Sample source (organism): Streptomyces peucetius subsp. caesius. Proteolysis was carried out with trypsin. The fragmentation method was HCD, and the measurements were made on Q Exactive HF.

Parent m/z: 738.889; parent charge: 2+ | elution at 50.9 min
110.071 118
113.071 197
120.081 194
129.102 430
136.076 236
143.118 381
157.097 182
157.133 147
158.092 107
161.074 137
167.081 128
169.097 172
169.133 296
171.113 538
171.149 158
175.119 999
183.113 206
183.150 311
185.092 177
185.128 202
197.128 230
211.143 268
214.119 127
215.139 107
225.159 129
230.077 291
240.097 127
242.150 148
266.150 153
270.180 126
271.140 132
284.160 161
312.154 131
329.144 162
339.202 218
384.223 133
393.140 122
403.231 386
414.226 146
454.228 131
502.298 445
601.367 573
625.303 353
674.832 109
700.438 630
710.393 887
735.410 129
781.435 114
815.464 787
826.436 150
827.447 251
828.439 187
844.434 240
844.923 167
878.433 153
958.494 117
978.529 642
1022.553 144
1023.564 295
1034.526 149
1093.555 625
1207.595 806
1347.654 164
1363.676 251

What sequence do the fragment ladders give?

The neutral mass calculated from the precursor m/z 738.889 and charge 2+ is 1475.763 Da.

Start at 19.018 (water plus a proton) and follow the y series from the C-terminus:
y1 175.119: +156.101 = R
y3 403.231: +228.112 = a mass that would fit D + L/I, or E + V, or M + P
y4 502.298: +99.067 = V
y5 601.367: +99.069 = V
y6 700.438: +99.071 = V
y7 815.464: +115.026 = D
y8 978.529: +163.065 = Y
y9 1093.555: +115.026 = D
y10 1207.595: +114.040 = N
y12 1363.676: +156.081 = a mass that would fit G + V
Step from the final y ion to the whole peptide (MH+): 113.09 = L/I

We read the b series from the N-terminus, starting from a proton (1.007):
b2 171.113: +170.106 = a mass that would fit A + V, or G + L/I
b3 270.180: +99.067 = V
b4 384.223: +114.043 = N

b 171.113 plus y 1363.676 differs from the neutral mass plus two protons by 57.01 = G

Partial sequence: LGVNDYDVVV[gap 228.112]R. L = Leu or Ile.

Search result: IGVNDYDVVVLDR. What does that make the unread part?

228.112 = LD (calculated 228.111)
The whole peptide comes to 1475.762 Da, against 1475.763 measured.

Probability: 0.99
Identified fragments: 129.102 [GV-CO internal]; 136.076 [imm(Y)]; 143.118 [a2+]; 157.097 [GV internal]; 158.092 [y1-NH3+]; 171.113 [b2+]; 175.119 [y1+]; 214.119 [VN internal]; 230.077 [ND internal]; 270.180 [b3+]; 271.140 [GVN internal]; 329.144 [VND internal]; 384.223 [b4+]; 393.140 [NDY internal]; 403.231 [y3+]; 502.298 [y4+]; 601.367 [y5+]; 700.438 [y6+]; 815.464 [y7+]; 978.529 [y8+]; 1093.555 [y9+]; 1207.595 [y10+]; 1363.676 [y12+]